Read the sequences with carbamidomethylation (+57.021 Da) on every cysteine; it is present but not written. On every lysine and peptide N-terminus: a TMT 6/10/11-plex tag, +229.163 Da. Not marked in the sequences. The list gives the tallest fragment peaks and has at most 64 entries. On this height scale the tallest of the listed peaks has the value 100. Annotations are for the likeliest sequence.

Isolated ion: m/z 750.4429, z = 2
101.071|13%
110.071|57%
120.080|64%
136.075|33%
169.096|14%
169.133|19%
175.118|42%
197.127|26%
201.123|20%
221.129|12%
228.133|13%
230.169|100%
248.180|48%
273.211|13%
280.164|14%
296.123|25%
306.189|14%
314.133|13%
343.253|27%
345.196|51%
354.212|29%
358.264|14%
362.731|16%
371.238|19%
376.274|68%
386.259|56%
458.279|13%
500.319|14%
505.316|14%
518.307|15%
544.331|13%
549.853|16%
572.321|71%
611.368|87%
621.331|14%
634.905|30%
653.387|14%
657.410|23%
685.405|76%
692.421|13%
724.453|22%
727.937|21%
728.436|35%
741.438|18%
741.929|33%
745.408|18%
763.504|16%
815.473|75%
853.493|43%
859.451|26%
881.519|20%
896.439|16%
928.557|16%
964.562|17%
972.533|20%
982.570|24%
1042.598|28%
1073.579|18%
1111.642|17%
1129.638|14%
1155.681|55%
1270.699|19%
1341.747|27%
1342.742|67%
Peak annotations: y1 (175.12); y3 (371.24); y4 (518.31); y7 (815.47); y8 (928.56); y9 (1042.60); y10 (1155.68); b1 (345.20); b2 (458.28); b3 (572.32); b4 (685.41); b6 (881.52); b7 (982.57); b8 (1129.64); y3-NH3 (354.21); b7-H2O (964.56); a3 (544.33); a4 (657.41); prec-H2O++ (741.44); prec-NH3++ (741.93); imm(F) (120.08); whole tag (230.17)
Candidates, best first:
1. DLNLPVTFPVR | 0.99
Modified residues: only the fixed ones
Monoisotopic mass: 1498.8711 Da
Precursor error: +0.1 ppm
Backbone bonds with an ion: 8 of 10
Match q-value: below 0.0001
Source protein: Menorin-like domain-containing protein (FAM151B, A0ABI7YVE6)
Position in protein: 194-204
Measured neutral mass: 1498.871 Da

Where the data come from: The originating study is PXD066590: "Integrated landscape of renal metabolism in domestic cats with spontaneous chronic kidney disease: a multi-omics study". Sample: Felis catus. Digestion enzyme: trypsin. These spectra were measured on Orbitrap Fusion Lumos.